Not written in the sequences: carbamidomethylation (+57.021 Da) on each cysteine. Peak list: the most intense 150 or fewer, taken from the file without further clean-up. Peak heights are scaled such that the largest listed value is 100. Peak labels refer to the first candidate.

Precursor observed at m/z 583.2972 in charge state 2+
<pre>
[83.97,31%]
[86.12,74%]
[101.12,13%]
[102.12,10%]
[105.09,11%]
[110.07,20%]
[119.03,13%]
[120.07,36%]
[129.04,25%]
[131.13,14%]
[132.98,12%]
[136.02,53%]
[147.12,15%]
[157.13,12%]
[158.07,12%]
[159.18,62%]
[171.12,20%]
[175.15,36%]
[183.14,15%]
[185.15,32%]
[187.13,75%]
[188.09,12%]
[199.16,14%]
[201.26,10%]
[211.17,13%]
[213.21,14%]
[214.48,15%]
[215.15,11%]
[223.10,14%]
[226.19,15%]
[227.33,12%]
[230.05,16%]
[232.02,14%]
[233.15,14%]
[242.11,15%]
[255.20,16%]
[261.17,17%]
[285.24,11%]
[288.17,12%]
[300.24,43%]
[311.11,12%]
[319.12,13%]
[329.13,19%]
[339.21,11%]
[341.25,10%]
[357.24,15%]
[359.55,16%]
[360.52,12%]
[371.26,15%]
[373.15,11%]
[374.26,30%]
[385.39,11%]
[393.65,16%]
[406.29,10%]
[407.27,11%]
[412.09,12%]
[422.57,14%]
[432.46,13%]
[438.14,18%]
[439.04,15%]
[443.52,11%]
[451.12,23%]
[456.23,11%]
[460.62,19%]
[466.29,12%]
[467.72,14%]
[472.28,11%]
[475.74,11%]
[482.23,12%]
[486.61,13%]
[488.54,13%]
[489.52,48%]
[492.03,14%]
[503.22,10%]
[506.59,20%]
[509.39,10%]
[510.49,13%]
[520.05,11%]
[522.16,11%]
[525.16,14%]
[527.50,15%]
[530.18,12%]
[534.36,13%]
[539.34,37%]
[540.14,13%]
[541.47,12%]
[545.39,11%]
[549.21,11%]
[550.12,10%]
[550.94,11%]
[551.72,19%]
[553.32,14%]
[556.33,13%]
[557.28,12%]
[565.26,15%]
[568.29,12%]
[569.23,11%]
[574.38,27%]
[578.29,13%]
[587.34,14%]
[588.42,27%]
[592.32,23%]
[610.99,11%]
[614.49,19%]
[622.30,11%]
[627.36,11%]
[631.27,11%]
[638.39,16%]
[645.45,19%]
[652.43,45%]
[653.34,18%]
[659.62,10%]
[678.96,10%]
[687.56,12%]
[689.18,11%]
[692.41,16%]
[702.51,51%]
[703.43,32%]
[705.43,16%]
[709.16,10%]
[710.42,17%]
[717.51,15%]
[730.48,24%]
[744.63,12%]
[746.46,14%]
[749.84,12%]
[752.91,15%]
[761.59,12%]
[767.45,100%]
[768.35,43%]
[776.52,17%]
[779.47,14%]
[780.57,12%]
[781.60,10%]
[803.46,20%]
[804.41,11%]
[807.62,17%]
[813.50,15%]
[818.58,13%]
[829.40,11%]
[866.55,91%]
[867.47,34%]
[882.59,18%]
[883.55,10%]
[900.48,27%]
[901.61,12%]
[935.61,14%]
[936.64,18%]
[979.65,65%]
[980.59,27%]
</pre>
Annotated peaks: y7 at 767.45, y8 at 866.55, b2 at 187.13, imm(L/I) at 86.12, y9 at 979.65, a2 at 159.18, imm(Y) at 136.02, y5 at 489.52, y6 at 652.43, y7+i at 768.35, b3 at 300.24, y1 at 175.15, y8+i at 867.47, y4 at 374.26, parent-H2O^2 at 574.38, y9+i at 980.59, y6+i at 653.34
Sequence: SVLVDYDAAGR, 0.99
PTMs: none
Elemental formula: C50H80N14O18
Error: +2.0 ppm
Intensity explained: 30%
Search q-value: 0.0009
Protein: diacylglycerol kinase (ATP) (TGME49_259830, A0A125YS22)
Taxon: Toxoplasma gondii
Measured neutral mass: 1164.580 Da
Order taken from the database: S1-V2, A8-G10

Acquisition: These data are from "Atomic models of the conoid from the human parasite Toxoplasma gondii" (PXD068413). Sample: Toxoplasma gondii. Proteolysis was carried out with trypsin. Instrument used: Orbitrap Eclipse. MS2 resolution: low (0.5 m/z tolerance).